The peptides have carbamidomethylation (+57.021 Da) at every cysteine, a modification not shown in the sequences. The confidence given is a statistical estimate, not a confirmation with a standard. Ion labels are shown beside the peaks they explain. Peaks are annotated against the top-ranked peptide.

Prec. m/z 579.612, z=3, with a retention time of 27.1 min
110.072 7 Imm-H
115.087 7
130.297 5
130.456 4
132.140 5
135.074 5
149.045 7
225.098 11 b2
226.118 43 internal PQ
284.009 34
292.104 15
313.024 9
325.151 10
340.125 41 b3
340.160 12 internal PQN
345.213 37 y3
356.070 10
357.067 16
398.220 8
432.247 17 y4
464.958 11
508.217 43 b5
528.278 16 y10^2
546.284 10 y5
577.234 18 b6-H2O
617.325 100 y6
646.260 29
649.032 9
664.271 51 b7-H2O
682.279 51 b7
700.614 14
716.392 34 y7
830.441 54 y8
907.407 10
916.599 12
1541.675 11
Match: HSDPASSPQNVANSPTK - very high, 99%
Formula: C71H113N23O28
Calculated mass: 1735.8125 Da
Organism: Homo sapiens
Observed mass: 1735.814 Da
Residues the ladder does not order: H1-S2, P4-A5, P8-Q9, P15-K17

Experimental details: Source organism: Homo sapiens. Peptide fragmentation: HCD.